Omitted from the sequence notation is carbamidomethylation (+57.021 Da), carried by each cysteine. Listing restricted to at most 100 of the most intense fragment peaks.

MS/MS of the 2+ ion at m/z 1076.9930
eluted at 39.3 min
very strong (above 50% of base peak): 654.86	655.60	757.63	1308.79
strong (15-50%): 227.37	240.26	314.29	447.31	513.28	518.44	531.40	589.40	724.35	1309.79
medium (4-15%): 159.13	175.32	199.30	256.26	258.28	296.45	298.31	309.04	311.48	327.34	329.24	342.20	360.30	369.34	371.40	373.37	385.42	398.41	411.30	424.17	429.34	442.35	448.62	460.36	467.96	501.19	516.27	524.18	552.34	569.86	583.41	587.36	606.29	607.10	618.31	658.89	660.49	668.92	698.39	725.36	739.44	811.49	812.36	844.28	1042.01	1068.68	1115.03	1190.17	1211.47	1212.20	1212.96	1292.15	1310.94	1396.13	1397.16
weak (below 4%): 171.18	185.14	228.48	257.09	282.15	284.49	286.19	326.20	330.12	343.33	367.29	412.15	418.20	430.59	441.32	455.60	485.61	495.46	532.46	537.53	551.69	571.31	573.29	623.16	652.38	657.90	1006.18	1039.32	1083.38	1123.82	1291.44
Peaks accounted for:
y1 +R: 175.32
y3 +GQ: 360.30
y4 +S: 447.31
y5 +A: 518.44
y6 +A: 589.40
y7 +A: 660.49
y13: 1211.47
y13++: 606.29
y14 +P: 1308.79
y14++: 654.86
y15++ +S: 698.39
b2 +AS: 159.13
b3 +V: 258.28
b4 +A: 329.24
b6 +SD: 531.40
b9 +PES: 844.28
y2-NH3: 286.19
y4-H2O: 429.34
y6-H2O: 571.31
b3-H2O: 240.26
b5-H2O: 398.41
b6-H2O: 513.28
y8 or b8: 757.63
b6 M+1: 532.46
y14 M+1: 1309.79
Hits:
1) ASVASDPESPPGGNEPAAASGQR via the M+1 peak | 85%
Modifications: none
Formula: C87H138N28O36
Matched intensity: 52%
Backbone bonds with an ion: 13 of 22
From protein: mRNA cap guanine-N(7) methyltransferase (Rnmt, Q9D0L8)
Location: 7-29
Neutral mass: 2151.971 Da (M+1 peak)
Order not shown by the fragments: A1-S2, S5-D6, P7-E8, P11-P16, G21-Q22

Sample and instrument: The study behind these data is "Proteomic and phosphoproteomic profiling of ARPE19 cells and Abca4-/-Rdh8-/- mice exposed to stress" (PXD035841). The study covers Homo sapiens and Mus musculus. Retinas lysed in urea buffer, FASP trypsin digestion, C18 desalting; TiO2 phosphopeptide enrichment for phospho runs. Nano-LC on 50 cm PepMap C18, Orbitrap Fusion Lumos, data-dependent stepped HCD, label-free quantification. Experimental condition: genotype: Abca4-/-Rdh8-/- double knockout; material: retina. Digestion: trypsin. Instrument = Orbitrap Fusion Lumos; fragmentation = HCD. Expect fragment mass errors of up to 0.5 m/z.